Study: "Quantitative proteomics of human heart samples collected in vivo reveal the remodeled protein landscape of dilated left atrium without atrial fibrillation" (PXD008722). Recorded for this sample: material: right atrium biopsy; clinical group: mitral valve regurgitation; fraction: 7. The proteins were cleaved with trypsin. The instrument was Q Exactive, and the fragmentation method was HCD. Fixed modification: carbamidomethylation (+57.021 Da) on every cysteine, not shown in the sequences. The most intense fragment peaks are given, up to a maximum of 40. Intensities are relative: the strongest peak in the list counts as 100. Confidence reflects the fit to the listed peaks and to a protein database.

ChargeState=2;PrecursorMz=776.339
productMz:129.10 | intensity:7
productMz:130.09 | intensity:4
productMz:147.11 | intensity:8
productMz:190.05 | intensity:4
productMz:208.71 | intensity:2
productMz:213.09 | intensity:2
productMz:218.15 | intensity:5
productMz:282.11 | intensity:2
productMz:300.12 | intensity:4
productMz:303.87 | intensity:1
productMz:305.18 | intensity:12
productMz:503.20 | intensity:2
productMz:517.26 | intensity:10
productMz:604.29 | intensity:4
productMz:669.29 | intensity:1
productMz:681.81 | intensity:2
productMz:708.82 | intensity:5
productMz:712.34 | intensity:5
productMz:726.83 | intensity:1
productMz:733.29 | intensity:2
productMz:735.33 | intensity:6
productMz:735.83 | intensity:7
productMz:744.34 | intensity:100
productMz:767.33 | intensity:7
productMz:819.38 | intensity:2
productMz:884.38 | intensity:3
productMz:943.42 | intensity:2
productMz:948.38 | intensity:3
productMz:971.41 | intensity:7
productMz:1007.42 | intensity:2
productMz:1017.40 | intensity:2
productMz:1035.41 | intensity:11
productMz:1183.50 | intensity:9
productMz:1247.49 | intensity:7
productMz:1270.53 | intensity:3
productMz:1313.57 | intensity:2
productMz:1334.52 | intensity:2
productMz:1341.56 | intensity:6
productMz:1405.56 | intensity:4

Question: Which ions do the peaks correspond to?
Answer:
| m/z | ion |
|---|---|
| 129.10 | y1-H2O |
| 130.09 | y1-NH3 |
| 147.11 | y1 |
| 190.05 | b1 |
| 218.15 | y2 |
| 282.11 | int(SPD-H2O) |
| 300.12 | int(SPD) |
| 305.18 | y3 |
| 517.26 | y5 |
| 604.29 | y6 |
| 669.29 | b6-CH4SO |
| 681.81 | y13^2 |
| 733.29 | b6 |
| 744.34 | precursor-CH4SO^2 |
| 767.33 | precursor-H2O^2 |
| 819.38 | y8 |
| 884.38 | b8-CH4SO |
| 948.38 | b8 |
| 971.41 | b9-CH4SO |
| 1007.42 | a9 |
| 1017.40 | b9-H2O |
| 1035.41 | b9 |
| 1183.50 | b11-CH4SO |
| 1247.49 | b11 |
| 1270.53 | b12-CH4SO |
| 1334.52 | b12 |
| 1341.56 | b13-CH4SO |
| 1405.56 | b13 |

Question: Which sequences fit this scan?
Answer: {"[+42.0106]-M[+15.9949]NTGRDSQSPDSAK": 0.99}

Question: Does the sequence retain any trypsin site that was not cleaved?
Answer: 1: after R5.

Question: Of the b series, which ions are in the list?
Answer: b1, b6, b8, b9, b11, b12 and b13.